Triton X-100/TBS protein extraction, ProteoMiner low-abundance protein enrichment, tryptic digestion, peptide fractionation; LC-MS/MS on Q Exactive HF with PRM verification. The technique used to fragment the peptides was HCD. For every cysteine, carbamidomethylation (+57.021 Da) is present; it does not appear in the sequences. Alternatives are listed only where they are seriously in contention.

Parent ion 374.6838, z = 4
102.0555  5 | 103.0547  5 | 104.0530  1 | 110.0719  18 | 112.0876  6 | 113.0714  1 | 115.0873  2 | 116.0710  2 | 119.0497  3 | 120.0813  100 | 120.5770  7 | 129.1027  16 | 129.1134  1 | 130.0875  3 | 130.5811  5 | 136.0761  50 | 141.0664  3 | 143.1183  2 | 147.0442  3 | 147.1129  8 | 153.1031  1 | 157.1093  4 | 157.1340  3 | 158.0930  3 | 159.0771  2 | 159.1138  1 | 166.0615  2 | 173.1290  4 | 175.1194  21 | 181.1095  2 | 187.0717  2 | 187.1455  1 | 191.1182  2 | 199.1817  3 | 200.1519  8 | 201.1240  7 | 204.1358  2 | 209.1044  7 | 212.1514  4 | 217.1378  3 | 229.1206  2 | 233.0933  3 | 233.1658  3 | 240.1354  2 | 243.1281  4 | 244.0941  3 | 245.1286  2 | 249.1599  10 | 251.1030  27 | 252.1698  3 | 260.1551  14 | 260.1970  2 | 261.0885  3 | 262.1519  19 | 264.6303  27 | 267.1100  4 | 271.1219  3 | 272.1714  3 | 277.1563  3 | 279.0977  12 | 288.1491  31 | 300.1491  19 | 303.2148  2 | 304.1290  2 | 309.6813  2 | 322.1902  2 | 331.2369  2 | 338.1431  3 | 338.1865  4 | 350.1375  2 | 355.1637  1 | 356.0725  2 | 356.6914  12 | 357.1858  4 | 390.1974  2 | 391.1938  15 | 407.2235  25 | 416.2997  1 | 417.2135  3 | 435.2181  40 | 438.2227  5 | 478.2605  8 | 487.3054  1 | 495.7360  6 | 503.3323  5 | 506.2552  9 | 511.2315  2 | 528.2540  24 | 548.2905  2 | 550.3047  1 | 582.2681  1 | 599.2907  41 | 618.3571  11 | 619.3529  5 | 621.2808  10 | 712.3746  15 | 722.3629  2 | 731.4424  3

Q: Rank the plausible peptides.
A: RMFADYLAHESR [99%]

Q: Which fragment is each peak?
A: 102.06 -> imm(E); 104.05 -> imm(M); 110.07 -> imm(H); 112.09 -> imm(R-NH3); 120.08 -> imm(F); 129.11 -> a1; 136.08 -> imm(Y); 157.11 -> y1-H2O; 158.09 -> y1-NH3; 159.08 -> internal AD-CO; 175.12 -> y1; 187.07 -> internal AD; 209.10 -> b3-H2O 2+; 249.16 -> internal YL-CO; 251.10 -> internal DY-CO; 260.16 -> a2; 262.15 -> y2; 264.63 -> y4 2+; 267.11 -> internal HE; 271.12 -> b2-NH3; 277.16 -> internal YL; 279.10 -> internal DY; 288.15 -> b2; 300.15 -> y5 2+; 322.19 -> internal LAH; 350.14 -> internal ADY; 356.69 -> y6 2+; 391.19 -> y3; 407.22 -> a3; 435.22 -> b3; 438.22 -> y7 2+; 478.26 -> a4; 495.74 -> y8 2+; 506.26 -> b4; 511.23 -> y4-NH3; 528.25 -> y4; 582.27 -> y5-NH3; 599.29 -> y5; 621.28 -> b5; 712.37 -> y6

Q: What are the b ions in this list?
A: b2, b3, b4 and b5.

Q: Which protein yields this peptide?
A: Coatomer subunit epsilon (COPE, O14579), residues 85 to 96.

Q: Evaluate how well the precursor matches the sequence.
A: Using the theoretical m/z of 374.6832, one obtains an error of +1.5 ppm.

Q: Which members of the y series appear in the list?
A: y1, y2, y3, y4, y5, y6, y7 and y8.